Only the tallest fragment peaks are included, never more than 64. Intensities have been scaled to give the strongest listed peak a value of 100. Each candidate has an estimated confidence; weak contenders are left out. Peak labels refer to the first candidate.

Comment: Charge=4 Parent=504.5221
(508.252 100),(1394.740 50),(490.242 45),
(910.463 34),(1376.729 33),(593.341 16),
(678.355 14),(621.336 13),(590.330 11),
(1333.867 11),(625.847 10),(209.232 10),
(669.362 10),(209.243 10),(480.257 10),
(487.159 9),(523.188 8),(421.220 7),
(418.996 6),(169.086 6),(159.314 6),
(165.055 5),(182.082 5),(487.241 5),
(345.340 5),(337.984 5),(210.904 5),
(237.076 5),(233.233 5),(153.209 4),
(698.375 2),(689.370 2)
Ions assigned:
| m/z | ion |
|---|---|
| 182.082 | y1 +Y |
| 910.463 | y8 |
| 590.330 | y10++ +LR |
| 625.847 | y11++ +A |
| 669.362 | y12++ +S |
| 1394.740 | y13 +G |
| 421.220 | b3 +RTY |
| 508.252 | b4 +S |
| 621.336 | b5 +L |
| 678.355 | b6 +G |
| 1376.729 | y13-H2O |
| 490.242 | b4-H2O |
| 480.257 | a4 |
| 593.341 | a5 |
Candidate: RTYSLGSALRPSTSRSLY, strong, 90%
PTMs: none | Elemental formula: C87H143N27O28 | Calculated monoisotopic mass: 2014.0596 Da | Error: -0.1 ppm | Cleavages seen: 8 of 17 | Order taken from the database: R1-Y3, L9-R10, P11-L17

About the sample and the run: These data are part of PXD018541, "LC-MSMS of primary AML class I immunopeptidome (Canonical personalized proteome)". Sample origin: Homo sapiens. The study sought tumor-specific antigens for an anti-leukemia vaccine by deep profiling of MHC class I-presented peptides from primary acute myeloid leukemia samples of 19 patients. Immunopeptidomes were searched against personalized canonical proteomes derived from each patient's RNA sequencing. One patient sample was expanded as a xenograft tumor in immunodeficient mice. The sample: material: leukemic blasts; clinical group: acute myeloid leukemia; extract: MHC class I peptides. Sample preparation did not include digestion with a protease. Spectra were acquired on Q Exactive HF.